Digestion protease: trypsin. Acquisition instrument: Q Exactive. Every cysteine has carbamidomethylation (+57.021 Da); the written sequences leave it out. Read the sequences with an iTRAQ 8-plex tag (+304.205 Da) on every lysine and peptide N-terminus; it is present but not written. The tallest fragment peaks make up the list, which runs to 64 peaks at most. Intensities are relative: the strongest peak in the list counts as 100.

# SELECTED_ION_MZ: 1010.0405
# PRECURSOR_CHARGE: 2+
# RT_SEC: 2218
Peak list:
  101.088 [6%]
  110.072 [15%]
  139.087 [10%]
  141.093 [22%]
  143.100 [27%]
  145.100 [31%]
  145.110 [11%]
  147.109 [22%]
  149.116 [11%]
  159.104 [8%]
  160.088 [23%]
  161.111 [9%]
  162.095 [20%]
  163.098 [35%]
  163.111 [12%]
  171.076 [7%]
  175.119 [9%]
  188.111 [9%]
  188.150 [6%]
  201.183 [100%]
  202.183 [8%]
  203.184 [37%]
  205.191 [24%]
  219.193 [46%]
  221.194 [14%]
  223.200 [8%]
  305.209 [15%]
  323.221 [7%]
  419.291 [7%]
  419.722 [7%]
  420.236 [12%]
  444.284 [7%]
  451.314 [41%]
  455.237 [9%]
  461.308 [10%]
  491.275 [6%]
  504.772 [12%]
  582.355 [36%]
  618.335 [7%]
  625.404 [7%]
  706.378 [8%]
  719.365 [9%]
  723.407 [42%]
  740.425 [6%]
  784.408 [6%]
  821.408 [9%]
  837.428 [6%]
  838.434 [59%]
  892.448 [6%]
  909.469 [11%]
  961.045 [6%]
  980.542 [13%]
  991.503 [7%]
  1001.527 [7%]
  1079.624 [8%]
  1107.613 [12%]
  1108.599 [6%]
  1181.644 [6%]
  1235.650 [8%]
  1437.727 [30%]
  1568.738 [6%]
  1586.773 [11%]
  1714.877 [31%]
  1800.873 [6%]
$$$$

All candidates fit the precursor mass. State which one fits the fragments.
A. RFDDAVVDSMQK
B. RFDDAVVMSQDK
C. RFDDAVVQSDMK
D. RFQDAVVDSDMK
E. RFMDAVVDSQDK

RFDDAVVQSDMK, option C. Matched fragment ions of the b and y series: 9 for A, 9 for B, 15 for C, 9 for D and 3 for E.

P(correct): 99%
Annotated peaks:
m/z 305.209: intact tag
m/z 451.314: y1
m/z 461.308: b1
m/z 504.772: b6 2+
m/z 582.355: y2
m/z 618.335: b8 2+
m/z 706.378: b3-NH3
m/z 719.365: b10 2+
m/z 723.407: b3
m/z 784.408: y4
m/z 821.408: b4-NH3
m/z 838.434: b4
m/z 892.448: b5-NH3
m/z 909.469: b5
m/z 991.503: b6-NH3
m/z 1001.527: precursor-NH3 2+
m/z 1107.613: b7
m/z 1181.644: y8
m/z 1235.650: b8
m/z 1437.727: b10
m/z 1568.738: b11